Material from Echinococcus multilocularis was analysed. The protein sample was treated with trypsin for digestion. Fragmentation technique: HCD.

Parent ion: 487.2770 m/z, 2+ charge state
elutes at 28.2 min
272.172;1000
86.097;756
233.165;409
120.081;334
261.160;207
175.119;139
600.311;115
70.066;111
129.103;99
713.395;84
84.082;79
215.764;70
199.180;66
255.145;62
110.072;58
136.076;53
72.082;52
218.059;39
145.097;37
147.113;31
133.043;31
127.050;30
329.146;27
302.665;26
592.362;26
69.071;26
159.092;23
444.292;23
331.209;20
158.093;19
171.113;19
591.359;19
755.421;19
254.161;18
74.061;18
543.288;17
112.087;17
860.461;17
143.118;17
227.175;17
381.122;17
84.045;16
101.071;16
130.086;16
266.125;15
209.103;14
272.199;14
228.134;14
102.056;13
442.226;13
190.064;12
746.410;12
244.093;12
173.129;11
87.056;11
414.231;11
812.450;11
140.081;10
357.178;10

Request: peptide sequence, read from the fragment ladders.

The precursor, m/z 487.2770 with charge state 2+, has neutral mass 972.539 Da.

From a start of water plus a proton (19.018), the y ions read from the C-terminal end:
y1 175.119: +156.101 = R
y2 272.172: +97.053 = P
y(n) 543.288: +271.116 = a gap consistent with D + R
y(n) 600.311: +57.023 = G
y(n) 713.395: +113.084 = L/I
y(n) 860.461: +147.066 = F
How far from the last y ion to MH+? 113.09 = L/I

These steps get as far as LFLG{271.116}PR, leaving the gaps open. Leu and Ile weigh the same, so both are written L.

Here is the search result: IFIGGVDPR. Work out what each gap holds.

271.116: GVD, 271.117 by calculation
Peptide mass: 972.539 Da (calculated).

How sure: firm
Explained peaks: {"y2": 272.17, "immonium L/I": 86.10, "a2": 233.17, "immonium F": 120.08, "b2": 261.16, "y1": 175.12, "y6": 600.31, "immonium P": 70.07, "y7": 713.40, "y2-NH3": 255.15, "immonium V": 72.08, "internal-GGVD": 329.15, "y1-NH3": 158.09, "internal-IG": 171.11, "y2-H2O": 254.16, "y5": 543.29, "immonium R-NH3": 112.09, "y8": 860.46, "internal-IG-CO": 143.12, "internal-IGG": 228.13}